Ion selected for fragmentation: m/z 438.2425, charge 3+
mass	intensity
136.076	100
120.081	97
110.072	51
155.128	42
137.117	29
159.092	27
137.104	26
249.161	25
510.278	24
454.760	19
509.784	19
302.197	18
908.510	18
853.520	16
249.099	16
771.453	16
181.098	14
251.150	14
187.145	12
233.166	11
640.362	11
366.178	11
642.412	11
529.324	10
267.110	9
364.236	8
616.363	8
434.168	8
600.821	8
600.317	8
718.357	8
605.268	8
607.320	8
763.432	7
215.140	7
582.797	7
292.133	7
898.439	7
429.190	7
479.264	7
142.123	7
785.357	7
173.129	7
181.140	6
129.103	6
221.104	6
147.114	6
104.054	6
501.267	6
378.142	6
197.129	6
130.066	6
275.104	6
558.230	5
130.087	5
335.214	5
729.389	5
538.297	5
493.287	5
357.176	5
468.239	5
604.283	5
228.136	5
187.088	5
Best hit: LYQHEINLFK(+8.01) (confidence 0.99)
Modifications: a heavy SILAC label on K10; Backbone bonds with an ion: 8 of 9; Protein: CCAAT/enhancer-binding protein zeta (CEBPZ, Q03701); Protein positions: 212-221; Species: Homo sapiens; Observed mass: 1311.706 Da
Peak assignments: imm. H (110.072) | imm. F (120.081) | imm. Y (136.076) | y1-H2O (137.117) | y1 (155.128) | int IN (228.136) | int HE-H2O (249.099) | a2 (249.161) | int HE (267.110) | int YQ (292.133) | y2 (302.197) | int EIN (357.176) | int YQH (429.190) | y7++ (454.760) | y8-H2O++ (509.784) | y8-NH3++ (510.278) | y4 (529.324) | int YQHE (558.230) | y9++ (600.317) | y9++ M+1 (600.821) | y5 (642.412) | y6 (771.453) | b7 (898.439) | y7 (908.510)

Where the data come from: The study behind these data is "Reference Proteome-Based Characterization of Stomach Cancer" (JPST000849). Species of origin: Homo sapiens. Recorded for this sample: strain: SNU-16; material: cells; health: stomach cancer; fraction: fraction 6. The proteins were cleaved with trypsin. Data were collected with HCD fragmentation on Q Exactive.